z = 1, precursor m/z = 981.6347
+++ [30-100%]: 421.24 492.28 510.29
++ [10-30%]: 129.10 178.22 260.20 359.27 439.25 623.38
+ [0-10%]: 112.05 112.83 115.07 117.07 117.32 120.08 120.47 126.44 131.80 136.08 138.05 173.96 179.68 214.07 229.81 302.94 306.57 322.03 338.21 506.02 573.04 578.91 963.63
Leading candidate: (-17.03)-QLLTAIVKL 0.99
Modifications: cyclisation to pyroglutamate on the N-terminus | Molecular formula: C47H84N10O12 | Monoisotopic mass: 980.6270 Da | Precursor mass error: +0.4 ppm | Matched intensity: 66% | Backbone bonds with an ion: 5 of 8 | Organism: Homo sapiens | Measured neutral mass: 980.627 Da | Residues the ladder does not order: Q1-L3, K8-L9
Annotation:
m/z 260.20: y2
m/z 338.21: b3
m/z 359.27: y3
m/z 421.24: b4-H2O
m/z 439.25: b4
m/z 492.28: b5-H2O
m/z 510.29: b5
m/z 623.38: b6
m/z 963.63: p-H2O

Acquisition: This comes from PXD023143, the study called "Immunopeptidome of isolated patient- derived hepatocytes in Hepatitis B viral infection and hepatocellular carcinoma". The biological source of the sample is Homo sapiens. Protease treatment was omitted before the peptides were measured. Precursors were fragmented using HCD; instrument: Orbitrap Fusion Lumos.